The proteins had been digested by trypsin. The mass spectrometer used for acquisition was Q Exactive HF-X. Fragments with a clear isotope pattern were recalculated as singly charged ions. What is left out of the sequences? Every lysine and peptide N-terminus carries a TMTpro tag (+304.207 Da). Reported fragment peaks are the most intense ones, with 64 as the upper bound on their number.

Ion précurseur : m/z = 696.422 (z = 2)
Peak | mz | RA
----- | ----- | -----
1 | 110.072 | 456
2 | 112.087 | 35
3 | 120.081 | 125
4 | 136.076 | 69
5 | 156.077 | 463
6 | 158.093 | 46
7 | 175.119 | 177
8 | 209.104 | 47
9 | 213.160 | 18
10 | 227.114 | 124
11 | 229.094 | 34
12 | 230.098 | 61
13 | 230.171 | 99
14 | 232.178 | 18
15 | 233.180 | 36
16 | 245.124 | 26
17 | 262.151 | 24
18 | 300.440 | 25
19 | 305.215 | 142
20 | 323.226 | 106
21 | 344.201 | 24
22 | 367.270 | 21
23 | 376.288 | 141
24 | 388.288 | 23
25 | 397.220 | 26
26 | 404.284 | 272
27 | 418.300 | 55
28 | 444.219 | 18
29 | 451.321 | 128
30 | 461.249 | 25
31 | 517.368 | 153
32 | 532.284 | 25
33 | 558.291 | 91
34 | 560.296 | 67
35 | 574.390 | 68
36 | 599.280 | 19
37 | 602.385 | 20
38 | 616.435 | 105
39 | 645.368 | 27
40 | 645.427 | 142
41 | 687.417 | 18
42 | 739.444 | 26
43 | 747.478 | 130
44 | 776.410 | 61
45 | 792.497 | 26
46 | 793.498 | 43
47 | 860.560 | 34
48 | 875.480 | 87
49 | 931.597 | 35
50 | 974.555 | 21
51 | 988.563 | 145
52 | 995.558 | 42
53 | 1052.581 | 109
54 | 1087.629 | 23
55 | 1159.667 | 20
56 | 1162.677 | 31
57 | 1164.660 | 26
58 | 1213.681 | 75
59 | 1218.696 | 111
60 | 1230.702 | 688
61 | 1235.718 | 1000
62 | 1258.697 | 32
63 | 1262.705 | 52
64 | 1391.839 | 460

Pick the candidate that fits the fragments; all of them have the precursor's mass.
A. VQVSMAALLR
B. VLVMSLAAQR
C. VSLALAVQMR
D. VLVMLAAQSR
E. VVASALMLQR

Best fit: D

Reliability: confident, 99%
Fragment assignments:
175.12: y1
262.15: y2
461.25: y4
532.28: y5
645.37: y6
776.41: y7
875.48: y8
988.56: y9
404.28: b1
517.37: b2
616.44: b3
747.48: b4
860.56: b5
931.60: b6
158.09: y1-17
245.12: y2-17
444.22: y4-17
376.29: a1
687.42: p-18(2+)
1391.84: p
344.20: internal LVM
112.09: immonium R-17
305.22: whole tag